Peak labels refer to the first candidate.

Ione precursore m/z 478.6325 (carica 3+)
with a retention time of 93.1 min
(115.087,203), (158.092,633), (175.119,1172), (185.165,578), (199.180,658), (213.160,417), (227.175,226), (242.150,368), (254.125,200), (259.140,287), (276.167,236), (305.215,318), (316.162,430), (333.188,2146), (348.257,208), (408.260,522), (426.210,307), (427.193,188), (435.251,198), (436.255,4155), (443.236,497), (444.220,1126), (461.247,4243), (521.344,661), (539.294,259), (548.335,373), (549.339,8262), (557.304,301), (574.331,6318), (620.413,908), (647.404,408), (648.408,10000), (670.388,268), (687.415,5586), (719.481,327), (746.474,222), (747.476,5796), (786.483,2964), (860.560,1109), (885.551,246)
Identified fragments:
m/z 175.119: y1+ +R
m/z 276.167: y2+ +T
m/z 333.188: y3+ +G
m/z 461.247: y4+ +Q
m/z 574.331: y5+ +L
m/z 687.415: y6+ +L
m/z 786.483: y7+ +V
m/z 885.551: y8+ +V
m/z 436.255: b1+ +[TMTpro]-M
m/z 549.339: b2+ +L
m/z 648.408: b3+ +V
m/z 747.476: b4+ +V
m/z 860.560: b5+ +L
m/z 158.092: y1-NH3+
m/z 259.140: y2-NH3+
m/z 316.162: y3-NH3+
m/z 443.236: y4-H2O+
m/z 444.220: y4-NH3+
m/z 557.304: y5-NH3+
m/z 670.388: y6-NH3+
m/z 408.260: a1+
m/z 521.344: a2+
m/z 620.413: a3+
m/z 719.481: a4+
m/z 185.165: int LV-CO
m/z 199.180: int LL-CO
m/z 213.160: int LV
m/z 227.175: int LL
m/z 242.150: int LQ
m/z 305.215: whole tag
Leading candidate: [TMTpro]-MLVVLLQGTR, probability 0.99
Precursor mass error: -0.3 ppm
Cleavages seen: 9 of 9
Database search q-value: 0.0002
Measured neutral mass: 1432.876 Da
Order not shown by the fragments: none

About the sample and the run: In terms of species, the sample is from Rattus norvegicus. Conditions of this sample: material: hippocampus; time: young adult (8 weeks old at start); tmt mix: ethanol gavage and water gavage rats; fraction: 11. Proteolytic enzyme: trypsin. The mass spectrometer was Q Exactive HF.